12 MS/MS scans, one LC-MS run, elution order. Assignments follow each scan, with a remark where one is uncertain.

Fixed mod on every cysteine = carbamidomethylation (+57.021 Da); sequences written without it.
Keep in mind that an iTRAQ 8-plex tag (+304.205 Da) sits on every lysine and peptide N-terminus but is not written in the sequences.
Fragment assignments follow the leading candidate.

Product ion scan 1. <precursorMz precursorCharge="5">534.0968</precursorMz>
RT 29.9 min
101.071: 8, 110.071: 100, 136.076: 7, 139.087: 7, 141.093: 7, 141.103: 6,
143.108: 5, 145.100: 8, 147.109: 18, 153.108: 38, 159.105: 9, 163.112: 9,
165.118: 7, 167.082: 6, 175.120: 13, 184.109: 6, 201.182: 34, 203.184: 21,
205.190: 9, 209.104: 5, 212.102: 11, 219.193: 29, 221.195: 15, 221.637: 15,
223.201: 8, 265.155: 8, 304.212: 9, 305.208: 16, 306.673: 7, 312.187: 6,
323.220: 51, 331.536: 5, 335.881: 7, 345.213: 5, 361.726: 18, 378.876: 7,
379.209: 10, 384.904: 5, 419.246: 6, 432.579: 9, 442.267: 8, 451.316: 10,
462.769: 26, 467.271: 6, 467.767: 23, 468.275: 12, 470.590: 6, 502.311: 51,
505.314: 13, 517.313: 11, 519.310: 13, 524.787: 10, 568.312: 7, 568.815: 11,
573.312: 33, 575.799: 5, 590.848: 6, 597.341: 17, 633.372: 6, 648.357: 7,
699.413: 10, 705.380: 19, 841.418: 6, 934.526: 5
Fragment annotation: -
Sequence: no peptide assigned

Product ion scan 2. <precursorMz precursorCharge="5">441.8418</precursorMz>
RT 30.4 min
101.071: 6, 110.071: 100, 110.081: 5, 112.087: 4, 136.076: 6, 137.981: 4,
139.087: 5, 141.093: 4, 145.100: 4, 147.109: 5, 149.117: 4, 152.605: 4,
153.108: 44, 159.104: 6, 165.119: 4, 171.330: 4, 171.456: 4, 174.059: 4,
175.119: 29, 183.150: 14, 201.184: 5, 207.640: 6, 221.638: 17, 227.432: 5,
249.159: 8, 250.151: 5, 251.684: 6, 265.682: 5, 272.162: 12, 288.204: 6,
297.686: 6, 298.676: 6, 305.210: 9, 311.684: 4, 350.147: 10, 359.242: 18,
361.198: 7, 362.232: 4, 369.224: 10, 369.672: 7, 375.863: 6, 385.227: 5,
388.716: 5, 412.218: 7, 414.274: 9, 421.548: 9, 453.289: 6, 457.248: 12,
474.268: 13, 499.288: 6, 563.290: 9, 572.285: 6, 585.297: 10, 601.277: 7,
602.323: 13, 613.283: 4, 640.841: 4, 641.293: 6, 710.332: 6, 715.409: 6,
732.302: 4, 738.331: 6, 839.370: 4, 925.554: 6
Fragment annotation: 175.119 [y1 +R], 288.204 [y2 +L], 359.242 [y3 +A], 474.268 [y4 +D], 602.323 [y5 +Q], 715.409 [y6 +L], 925.554 [y8 +PL], 221.638 [b1²⁺ +H], 272.162 [b2²⁺ +T], 572.285 [b8²⁺], 457.248 [y4-NH3], 585.297 [y5-NH3], 311.684 [b3-H2O²⁺], 388.716 [b5-H2O²⁺], 563.290 [b8-H2O²⁺], 414.274 [a1], 350.147 [int. HPD], 601.277 [int. PPGHPD], 101.071 [immonium Q], 110.071 [immonium H], 112.087 [immonium R-NH3]
Sequence: HTPPGHPDHPLLQDALR
Reliability: 95%
Order not shown by the fragments: P3-D8, P10-L11

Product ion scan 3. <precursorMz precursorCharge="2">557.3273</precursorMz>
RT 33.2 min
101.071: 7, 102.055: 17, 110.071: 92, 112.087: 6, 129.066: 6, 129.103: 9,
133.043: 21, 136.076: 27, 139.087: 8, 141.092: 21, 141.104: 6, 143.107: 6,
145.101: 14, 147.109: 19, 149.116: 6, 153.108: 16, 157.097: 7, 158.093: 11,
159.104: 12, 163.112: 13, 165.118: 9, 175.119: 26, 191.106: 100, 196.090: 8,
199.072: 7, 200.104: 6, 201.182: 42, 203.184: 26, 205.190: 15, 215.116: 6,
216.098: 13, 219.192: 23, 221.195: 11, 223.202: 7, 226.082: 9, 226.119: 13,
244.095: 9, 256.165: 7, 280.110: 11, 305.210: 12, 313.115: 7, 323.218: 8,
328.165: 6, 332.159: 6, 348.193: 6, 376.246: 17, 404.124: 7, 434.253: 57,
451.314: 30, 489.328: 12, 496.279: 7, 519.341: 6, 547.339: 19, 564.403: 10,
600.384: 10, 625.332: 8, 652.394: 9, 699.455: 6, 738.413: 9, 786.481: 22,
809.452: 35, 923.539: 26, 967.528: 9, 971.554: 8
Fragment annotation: 175.119 [y1 +R], 625.332 [y5], 738.413 [y6 +L], 376.246 [b1 +A], 489.328 [b2 +L], 652.394 [b3 +Y], 158.093 [y1-NH3], 332.159 [y3-NH3], 112.087 [immonium R-NH3], 136.076 [immonium Y], 305.210 [intact tag]
Sequence: ALYISSR
Reliability: 50%
Other candidates: anything else 50%

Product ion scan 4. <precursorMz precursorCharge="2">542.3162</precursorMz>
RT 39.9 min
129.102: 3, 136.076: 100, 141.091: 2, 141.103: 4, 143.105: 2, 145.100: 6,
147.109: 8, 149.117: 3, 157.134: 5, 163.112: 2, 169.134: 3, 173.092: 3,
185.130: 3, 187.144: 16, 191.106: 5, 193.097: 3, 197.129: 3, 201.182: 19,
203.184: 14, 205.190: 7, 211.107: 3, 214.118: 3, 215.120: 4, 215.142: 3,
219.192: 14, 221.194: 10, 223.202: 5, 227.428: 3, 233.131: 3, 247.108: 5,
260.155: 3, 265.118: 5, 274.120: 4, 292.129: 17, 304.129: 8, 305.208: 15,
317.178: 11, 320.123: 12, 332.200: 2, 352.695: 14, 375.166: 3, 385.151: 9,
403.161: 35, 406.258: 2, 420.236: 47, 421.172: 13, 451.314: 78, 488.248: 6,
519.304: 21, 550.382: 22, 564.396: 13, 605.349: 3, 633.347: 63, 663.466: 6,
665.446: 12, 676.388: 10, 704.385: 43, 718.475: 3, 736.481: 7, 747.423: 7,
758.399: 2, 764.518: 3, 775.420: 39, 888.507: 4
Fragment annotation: -
Sequence: no reliable match

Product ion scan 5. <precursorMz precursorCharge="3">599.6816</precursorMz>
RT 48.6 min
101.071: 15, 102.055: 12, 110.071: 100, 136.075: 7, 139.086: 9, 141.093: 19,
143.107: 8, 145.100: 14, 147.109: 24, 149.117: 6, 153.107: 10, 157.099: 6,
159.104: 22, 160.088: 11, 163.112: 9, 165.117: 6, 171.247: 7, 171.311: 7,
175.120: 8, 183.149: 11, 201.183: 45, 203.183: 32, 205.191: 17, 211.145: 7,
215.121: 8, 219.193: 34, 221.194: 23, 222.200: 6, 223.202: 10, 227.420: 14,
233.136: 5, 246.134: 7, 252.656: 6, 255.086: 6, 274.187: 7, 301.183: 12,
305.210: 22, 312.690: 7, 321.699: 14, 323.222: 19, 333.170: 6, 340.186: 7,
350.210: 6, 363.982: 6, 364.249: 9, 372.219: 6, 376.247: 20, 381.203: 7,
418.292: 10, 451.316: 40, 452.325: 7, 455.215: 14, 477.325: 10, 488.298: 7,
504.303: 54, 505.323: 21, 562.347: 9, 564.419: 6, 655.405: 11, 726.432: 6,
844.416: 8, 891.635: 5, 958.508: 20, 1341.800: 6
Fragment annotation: 451.316 [y1 +K], 655.405 [y3 +GF], 726.432 [y4 +A], 376.247 [b1 +A], 504.303 [b2 +Q], 958.508 [b6], 101.071 [immonium Q], 102.055 [immonium E], 305.210 [intact tag]
Sequence: AQPLEDLAGFK
Reliability: 90%
Order not shown by the fragments: P3-D6, G9-F10

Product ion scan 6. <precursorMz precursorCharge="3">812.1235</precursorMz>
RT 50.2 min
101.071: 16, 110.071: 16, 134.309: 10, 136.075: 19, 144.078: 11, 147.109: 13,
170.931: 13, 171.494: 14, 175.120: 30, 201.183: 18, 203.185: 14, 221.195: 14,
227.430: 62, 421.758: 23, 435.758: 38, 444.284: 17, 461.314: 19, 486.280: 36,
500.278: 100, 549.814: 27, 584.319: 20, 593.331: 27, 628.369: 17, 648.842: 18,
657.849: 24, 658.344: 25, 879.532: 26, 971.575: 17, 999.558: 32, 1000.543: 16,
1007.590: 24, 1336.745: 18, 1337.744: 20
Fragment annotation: 175.120 [y1 +R], 879.532 [y7], 1007.590 [y8 +Q], 1336.745 [y11 +SEL], 461.314 [b1 +R], 435.758 [b5²⁺], 999.558 [b6 +E], 500.278 [b6²⁺], 549.814 [b7²⁺ +V], 593.331 [b8²⁺ +S], 657.849 [b9²⁺ +E], 628.369 [b3-NH3], 584.319 [b8-H2O²⁺], 648.842 [b9-H2O²⁺], 101.071 [immonium Q], 136.075 [immonium Y], 1337.744 [y11 iso1]
Sequence: RPSPQEVSELQTTYLLLR
Reliability: 99%
Protein match: Activating signal cointegrator 1 (TRIP4, A0A452FVS7)
Position in protein: 475-492
Order not shown by the fragments: P2-Q5, T12-L17

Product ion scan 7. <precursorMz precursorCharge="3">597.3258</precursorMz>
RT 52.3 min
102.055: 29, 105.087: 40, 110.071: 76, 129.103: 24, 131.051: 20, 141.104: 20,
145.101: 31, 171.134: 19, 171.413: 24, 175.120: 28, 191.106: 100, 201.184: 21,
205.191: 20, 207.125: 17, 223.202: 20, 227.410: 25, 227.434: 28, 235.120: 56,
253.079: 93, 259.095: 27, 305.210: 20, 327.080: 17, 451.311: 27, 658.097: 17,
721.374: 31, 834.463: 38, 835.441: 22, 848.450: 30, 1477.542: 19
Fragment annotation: -
Sequence: unidentified

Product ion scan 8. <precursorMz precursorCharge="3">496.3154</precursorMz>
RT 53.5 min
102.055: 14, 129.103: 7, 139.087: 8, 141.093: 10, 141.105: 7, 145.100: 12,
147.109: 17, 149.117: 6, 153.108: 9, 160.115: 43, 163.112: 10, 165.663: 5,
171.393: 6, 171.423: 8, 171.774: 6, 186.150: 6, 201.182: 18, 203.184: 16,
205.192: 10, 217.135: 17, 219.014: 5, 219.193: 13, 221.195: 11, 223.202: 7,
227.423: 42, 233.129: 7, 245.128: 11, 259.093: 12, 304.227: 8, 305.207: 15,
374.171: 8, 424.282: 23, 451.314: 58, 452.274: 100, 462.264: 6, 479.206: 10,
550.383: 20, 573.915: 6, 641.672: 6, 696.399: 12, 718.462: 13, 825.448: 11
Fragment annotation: -
Sequence: no reliable match

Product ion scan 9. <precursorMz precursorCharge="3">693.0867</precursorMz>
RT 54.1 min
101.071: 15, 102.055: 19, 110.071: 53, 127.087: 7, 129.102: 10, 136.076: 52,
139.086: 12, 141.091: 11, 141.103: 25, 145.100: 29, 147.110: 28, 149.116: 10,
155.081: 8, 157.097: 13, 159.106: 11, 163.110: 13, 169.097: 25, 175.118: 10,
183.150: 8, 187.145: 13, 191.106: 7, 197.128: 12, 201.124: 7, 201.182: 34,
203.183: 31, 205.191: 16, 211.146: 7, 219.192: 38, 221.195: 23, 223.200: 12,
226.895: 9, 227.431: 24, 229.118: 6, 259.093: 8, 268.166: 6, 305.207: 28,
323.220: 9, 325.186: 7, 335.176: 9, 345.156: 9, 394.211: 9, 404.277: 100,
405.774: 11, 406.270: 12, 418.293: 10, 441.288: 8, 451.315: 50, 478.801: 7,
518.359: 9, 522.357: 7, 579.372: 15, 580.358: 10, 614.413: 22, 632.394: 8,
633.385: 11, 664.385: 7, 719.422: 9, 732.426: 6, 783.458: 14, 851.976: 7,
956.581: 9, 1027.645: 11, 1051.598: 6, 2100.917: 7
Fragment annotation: 451.315 [y1 +K], 522.357 [y2 +A], 579.372 [y3 +G], 783.458 [y5 +GF], 732.426 [y13²⁺], 404.277 [b1 +V], 614.413 [b3 +PL], 1027.645 [b8], 325.186 [int. PAVG]
Sequence: VPLLTAGAPAVGFGAK
Reliability: 75%
Other candidates: anything else 25%

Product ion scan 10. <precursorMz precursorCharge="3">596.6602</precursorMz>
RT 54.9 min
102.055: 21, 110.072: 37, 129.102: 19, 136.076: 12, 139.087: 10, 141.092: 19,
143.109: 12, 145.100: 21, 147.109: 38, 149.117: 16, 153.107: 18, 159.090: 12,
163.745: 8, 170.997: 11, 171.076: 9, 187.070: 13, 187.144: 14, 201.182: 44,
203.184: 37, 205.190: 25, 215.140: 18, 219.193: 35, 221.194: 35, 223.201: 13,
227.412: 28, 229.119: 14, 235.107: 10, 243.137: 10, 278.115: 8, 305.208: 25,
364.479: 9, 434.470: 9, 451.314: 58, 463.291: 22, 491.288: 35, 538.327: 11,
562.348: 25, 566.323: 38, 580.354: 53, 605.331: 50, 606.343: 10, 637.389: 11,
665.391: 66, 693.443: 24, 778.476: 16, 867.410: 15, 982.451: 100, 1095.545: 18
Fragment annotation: 451.314 [y1 +K], 580.354 [y2 +E], 693.443 [y3 +L], 491.288 [b1 +W], 605.331 [b2 +N], 867.410 [b4 +FD], 982.451 [b5 +D], 1095.545 [b6 +L], 562.348 [y2-H2O], 463.291 [a1], 102.055 [immonium E], 159.090 [immonium W]
Sequence: WNFDDLLEK
Reliability: 90%
Order not shown by the fragments: F3-D4

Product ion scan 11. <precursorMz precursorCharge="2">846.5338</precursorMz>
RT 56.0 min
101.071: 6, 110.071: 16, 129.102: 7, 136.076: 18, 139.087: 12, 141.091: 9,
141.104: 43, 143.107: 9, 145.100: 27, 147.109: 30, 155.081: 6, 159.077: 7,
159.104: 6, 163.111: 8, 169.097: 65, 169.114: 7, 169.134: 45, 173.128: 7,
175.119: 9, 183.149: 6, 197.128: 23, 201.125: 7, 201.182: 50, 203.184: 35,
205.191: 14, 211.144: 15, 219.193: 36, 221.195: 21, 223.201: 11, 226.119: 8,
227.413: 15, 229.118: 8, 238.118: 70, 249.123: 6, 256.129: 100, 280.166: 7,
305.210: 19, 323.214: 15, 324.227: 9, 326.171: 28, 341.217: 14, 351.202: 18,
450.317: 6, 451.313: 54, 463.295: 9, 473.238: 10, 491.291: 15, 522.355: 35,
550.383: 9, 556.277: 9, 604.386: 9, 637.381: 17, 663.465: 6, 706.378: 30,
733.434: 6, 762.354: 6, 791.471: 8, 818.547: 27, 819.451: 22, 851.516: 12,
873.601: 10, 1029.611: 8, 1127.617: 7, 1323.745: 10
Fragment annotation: 451.313 [y1 +K], 550.383 [y2 +V], 663.465 [y3 +L], 873.601 [y5 +PL], 491.291 [b1 +W], 706.378 [b3 +TN], 819.451 [b4 +I], 1029.611 [b6 +PL], 463.295 [a1], 791.471 [a4], 305.210 [intact tag]
Sequence: WTNIPLLVK
Reliability: 75%
Other candidates: anything else 25%

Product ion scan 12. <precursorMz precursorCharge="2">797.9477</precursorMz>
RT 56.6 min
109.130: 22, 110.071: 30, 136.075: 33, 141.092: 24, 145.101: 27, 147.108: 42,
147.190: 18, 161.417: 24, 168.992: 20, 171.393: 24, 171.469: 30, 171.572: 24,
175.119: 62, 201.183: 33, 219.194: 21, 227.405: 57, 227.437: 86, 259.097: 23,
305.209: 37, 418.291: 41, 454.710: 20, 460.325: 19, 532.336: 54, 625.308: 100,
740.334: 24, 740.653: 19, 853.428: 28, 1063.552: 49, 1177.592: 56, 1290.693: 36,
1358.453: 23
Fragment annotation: 175.119 [y1 +R], 625.308 [y4 +WTY], 740.334 [y5 +D], 853.428 [y6 +L], 1063.552 [y8 +PL], 1177.592 [y9 +N], 418.291 [b1 +I], 532.336 [b2 +N], 136.075 [immonium Y], 305.209 [intact tag]
Sequence: INPLLDWTYR
Reliability: 90%
Order not shown by the fragments: P3-L4, W7-Y9

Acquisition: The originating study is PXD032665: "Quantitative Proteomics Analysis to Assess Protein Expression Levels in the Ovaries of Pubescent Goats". The sample is from Capra hircus. Recorded for this sample: strain: Anhui white goat; material: ovary; itraq mix: prepubertal and pubertal ovaries. Proteolysis was carried out with trypsin. The mass spectrometer used for acquisition was Q Exactive HF.